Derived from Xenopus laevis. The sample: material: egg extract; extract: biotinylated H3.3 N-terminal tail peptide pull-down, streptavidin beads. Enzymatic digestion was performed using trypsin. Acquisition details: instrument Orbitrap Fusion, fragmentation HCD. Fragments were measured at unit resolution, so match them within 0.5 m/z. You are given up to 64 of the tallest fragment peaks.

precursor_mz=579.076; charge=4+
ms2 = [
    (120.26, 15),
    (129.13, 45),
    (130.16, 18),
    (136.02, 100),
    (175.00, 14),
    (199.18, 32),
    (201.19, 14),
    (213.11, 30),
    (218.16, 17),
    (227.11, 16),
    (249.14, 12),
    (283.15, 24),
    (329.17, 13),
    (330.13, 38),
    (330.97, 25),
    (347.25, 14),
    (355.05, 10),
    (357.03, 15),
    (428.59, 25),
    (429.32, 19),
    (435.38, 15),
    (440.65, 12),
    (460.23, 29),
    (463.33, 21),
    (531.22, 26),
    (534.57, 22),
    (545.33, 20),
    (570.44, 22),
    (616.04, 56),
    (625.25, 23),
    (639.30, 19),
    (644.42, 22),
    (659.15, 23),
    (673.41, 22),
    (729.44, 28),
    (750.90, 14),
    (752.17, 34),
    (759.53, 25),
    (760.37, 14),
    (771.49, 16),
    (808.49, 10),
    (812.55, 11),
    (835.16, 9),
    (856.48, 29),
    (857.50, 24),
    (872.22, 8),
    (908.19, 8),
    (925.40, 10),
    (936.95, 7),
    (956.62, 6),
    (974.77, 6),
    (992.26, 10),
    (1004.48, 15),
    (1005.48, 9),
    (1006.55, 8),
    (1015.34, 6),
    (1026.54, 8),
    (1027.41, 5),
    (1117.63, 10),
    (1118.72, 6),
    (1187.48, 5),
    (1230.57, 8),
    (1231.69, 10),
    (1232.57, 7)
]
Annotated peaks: 129.13 y1-18, 136.02 Y immonium, 199.18 a2, 201.19 y2-17, 218.16 y2, 227.11 b2, 329.17 y3-18, 330.13 y3-17, 347.25 y3, 460.23 y4, 531.22 y5, 534.57 b9^2, 616.04 b10^2, 644.42 y6, 729.44 b12^2, 759.53 y7, 760.37 y7 iso1, 856.48 y8, 1230.57 b10
Interpretation: ILKEQERVAYINPDLALEAK, probability 99%
PTMs: none | Calculated mass: 2312.2740 Da | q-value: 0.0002 | Measured neutral mass: 2312.275 Da